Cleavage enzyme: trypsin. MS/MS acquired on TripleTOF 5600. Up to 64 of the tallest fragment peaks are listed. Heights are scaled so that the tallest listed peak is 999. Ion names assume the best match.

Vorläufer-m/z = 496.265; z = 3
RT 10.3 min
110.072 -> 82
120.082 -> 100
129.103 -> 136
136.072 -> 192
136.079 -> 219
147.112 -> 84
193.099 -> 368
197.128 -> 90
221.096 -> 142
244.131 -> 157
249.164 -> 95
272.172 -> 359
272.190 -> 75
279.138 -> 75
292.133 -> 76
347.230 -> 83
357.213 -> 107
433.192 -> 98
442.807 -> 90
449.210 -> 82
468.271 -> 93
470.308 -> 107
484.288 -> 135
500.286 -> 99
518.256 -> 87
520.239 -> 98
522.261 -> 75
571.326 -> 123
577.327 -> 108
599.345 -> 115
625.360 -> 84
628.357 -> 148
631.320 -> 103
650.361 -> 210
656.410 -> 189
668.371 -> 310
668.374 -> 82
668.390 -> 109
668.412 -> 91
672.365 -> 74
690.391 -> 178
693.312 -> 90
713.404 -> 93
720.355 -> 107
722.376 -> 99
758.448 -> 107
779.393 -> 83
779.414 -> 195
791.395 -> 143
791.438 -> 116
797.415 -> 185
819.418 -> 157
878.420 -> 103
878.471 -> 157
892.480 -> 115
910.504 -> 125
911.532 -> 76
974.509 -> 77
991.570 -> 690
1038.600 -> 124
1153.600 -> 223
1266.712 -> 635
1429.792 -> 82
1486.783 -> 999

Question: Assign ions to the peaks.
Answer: 147.112 y1 +K; 347.230 y3 +VT; 484.288 y4 +H; 571.326 y5 +S; 668.374 y6 +P; 797.415 y7 +E; 910.504 y8 +I; 1038.600 y9 +K; 1153.600 y10 +D; 577.327 y10^2+; 1266.712 y11 +L; 1429.792 y12 +Y; 221.096 b2 +GY; 449.210 b4 +LD; 690.391 b6 +KI; 819.418 b7 +E; 129.103 y1-H2O; 650.361 y6-H2O; 779.414 y7-H2O; 892.480 y8-H2O; 672.365 b6-H2O; 193.099 a2; 791.438 a7; 357.213 internal-LDK; 110.072 imm(H); 136.079 imm(Y)

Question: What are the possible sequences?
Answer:
1. GYLDKIEPSHVTK: 0.90

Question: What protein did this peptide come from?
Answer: ATP synthase subunit alpha (A0AAF5DFQ2), residues 477 to 489; the same sequence is also encoded elsewhere (other genes: 1).

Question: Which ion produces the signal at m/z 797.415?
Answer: The annotation at m/z 797.415 is y7, which stands for the last 7 residues (EPSHVTK), charge 1+.

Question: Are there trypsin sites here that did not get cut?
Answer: The enzyme failed to cut after K5, giving a count of 1.

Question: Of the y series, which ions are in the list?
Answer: y1, y3, y4, y5, y6, y7, y8, y9, y10, y11 and y12.